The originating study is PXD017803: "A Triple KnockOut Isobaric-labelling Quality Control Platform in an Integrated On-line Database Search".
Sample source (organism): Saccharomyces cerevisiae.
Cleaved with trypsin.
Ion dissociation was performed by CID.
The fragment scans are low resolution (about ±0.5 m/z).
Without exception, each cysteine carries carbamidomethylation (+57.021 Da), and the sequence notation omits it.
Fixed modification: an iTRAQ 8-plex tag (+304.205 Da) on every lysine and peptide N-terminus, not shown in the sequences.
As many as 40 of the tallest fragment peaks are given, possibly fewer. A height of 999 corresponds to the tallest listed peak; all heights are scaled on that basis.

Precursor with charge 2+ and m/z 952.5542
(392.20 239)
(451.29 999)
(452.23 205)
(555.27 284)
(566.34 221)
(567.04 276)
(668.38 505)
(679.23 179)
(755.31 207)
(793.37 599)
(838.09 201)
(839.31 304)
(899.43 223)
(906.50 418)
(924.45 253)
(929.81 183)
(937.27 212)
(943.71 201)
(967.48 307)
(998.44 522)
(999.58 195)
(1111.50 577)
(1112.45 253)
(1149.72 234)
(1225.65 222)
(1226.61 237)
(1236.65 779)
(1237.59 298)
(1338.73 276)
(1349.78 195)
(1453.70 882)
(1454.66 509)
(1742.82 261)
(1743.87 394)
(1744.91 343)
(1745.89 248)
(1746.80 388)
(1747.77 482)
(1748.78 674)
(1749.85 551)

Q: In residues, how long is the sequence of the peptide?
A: 12 residues in total.

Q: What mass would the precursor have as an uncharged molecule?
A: 1903.094 Da. Working: subtract the proton mass 1.00728 from the m/z, then multiply by 2.

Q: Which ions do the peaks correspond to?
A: 451.29 -> y1 +K, 566.34 -> y2 +D, 679.23 -> y3 +L, 793.37 -> y4 +N, 906.50 -> y5 +I, 1149.72 -> y8 +SGV, 1236.65 -> y9 +S, 1349.78 -> y10 +I, 392.20 -> b1 +S, 555.27 -> b2 +Y, 668.38 -> b3 +I, 755.31 -> b4 +S, 899.43 -> b6 +SG, 998.44 -> b7 +V, 1111.50 -> b8 +I, 1225.65 -> b9 +N, 1338.73 -> b10 +L, 1453.70 -> b11 +D, 943.71 -> precursor-18^2, 452.23 -> y1 iso1, 999.58 -> b7 iso1, 1112.45 -> b8 iso1, 1237.59 -> y9 iso1, 1454.66 -> b11 iso1

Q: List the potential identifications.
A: SYISSGVINLDK (confidence 99%)

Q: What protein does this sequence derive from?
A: H/ACA ribonucleoprotein complex subunit CBF5 (CBF5, P33322), residues 55 to 66.

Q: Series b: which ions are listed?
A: b1, b2, b3, b4, b6, b7, b8, b9, b10 and b11.

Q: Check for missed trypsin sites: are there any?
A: No.

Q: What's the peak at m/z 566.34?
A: m/z 566.34 is assigned as y2, that is, the last 2 residues (DK), charge 1+.